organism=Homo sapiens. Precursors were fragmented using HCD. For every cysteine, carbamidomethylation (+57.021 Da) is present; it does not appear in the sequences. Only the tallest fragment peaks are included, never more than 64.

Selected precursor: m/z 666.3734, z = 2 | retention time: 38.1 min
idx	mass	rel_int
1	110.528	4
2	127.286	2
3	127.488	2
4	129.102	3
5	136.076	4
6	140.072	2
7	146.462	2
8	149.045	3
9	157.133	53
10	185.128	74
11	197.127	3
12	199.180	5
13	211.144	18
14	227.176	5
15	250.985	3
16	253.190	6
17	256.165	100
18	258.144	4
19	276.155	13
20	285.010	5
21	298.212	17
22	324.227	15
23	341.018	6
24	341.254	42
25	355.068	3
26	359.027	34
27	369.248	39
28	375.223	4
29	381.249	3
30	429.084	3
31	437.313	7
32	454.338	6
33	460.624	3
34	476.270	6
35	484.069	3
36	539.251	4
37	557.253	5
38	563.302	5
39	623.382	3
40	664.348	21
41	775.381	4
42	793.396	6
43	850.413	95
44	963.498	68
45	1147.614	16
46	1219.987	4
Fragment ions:
mz,ion
276.16,y2
375.22,y3
476.27,y4
563.30,y5
664.35,y6
793.40,y7
850.41,y8
963.50,y9
1147.61,y11
185.13,b2
256.17,b3
369.25,b4
129.10,y1-H2O
258.14,y2-H2O
775.38,y7-H2O
157.13,a2
341.25,a4
199.18,int. IL-CO
227.18,int. IL
298.21,int. AIL
Peptide: LAAILGETSTVEK
Probability: 0.99
Modified residues: none
Chemical formula: C58H102N14O21
Monoisotopic mass: 1330.7344 Da
Precursor mass error: -1.6 ppm
Share of listed intensity explained: 79%
Cleavages seen: 10 of 12
Organism: Homo sapiens
Residues the ladder does not order: L1-A2, E12-K13